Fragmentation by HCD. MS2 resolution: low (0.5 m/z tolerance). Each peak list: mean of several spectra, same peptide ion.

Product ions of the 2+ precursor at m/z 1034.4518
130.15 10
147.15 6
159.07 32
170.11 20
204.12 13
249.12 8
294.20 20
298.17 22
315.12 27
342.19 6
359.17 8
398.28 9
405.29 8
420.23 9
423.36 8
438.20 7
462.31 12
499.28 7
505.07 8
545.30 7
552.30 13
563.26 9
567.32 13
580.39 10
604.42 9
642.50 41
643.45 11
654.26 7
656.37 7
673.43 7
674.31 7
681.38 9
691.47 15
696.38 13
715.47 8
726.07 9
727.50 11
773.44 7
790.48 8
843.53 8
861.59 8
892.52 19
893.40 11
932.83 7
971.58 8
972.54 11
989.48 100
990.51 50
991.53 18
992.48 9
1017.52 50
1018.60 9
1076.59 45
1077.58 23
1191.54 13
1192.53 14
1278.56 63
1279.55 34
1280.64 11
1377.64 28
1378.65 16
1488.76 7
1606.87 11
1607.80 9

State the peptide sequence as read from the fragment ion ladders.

Precursor neutral mass is 2066.889 Da (m/z 1034.4518, charge state 2+).

Take water plus a proton (19.018) as the start and read the y series from the C-terminus:
y1 147.15: +128.13 = K/Q
y2 294.20: +147.05 = F
y3 423.36: +129.16 = E
y4 552.30: +128.94 = E
y5 681.38: +129.08 = E
y7 892.52: +211.14 = maybe N + P; order not shown
y8 989.48: +96.96 = P
y9 1076.59: +87.11 = S
y10 1191.54: +114.95 = D
y11 1278.56: +87.02 = S
y12 1377.64: +99.08 = V
y14 1606.87: +229.23 = maybe D + N, or K/Q + T; order not shown
From: last y ion; to: whole peptide (MH+); difference: 461.03 = residues left unassigned

b series, reading in from the N-terminus, initial value a proton (1.007):
b2 315.12: +314.11 = maybe K/Q + W; order not shown
b3 462.31: +147.19 = a gap consistent with F, or M(+15.99)
b4 563.26: +100.95 = T
b5 691.47: +128.21 = K/Q
b6 790.48: +99.01 = V
b8 992.48: +202.00 = maybe A + M, or C + V, or D + S, or T + T; order not shown

That gives [gap 314.11][gap 147.19]T(K/Q)VSDSP[gap 211.14]EEEF(K/Q); these steps do not settle the rest.

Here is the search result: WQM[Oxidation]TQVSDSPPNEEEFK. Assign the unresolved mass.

314.11 Da is WQ, whose residues add up to 314.138.
147.19 Da is M[Oxidation], whose residues add up to 147.035.
211.14 Da is PN, whose residues add up to 211.096.
Peptide mass: 2066.889 Da (calculated).

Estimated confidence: secure, 99%
Explained peaks: y1+ = 147.15, y2+ = 294.20, y3+ = 423.36, y4+ = 552.30, y5+ = 681.38, y7+ = 892.52, y8+ = 989.48, y9+ = 1076.59, y10+ = 1191.54, y11+ = 1278.56, y12+ = 1377.64, y14+ = 1606.87, b2+ = 315.12, b3+ = 462.31, b4+ = 563.26, b5+ = 691.47, b6+ = 790.48, b8+ = 992.48, y1-NH3+ = 130.15, y3-H2O+ = 405.29, y8-NH3+ = 972.54, b2-NH3+ = 298.17, b4-H2O+ = 545.30, b5-H2O+ = 673.43, b5-NH3+ = 674.31, b6-NH3+ = 773.44, y7+ 13C = 893.40, y8+ 13C = 990.51, y9+ 13C = 1077.58, y11+ 13C = 1279.55, y12+ 13C = 1378.65, y14+ 13C = 1607.80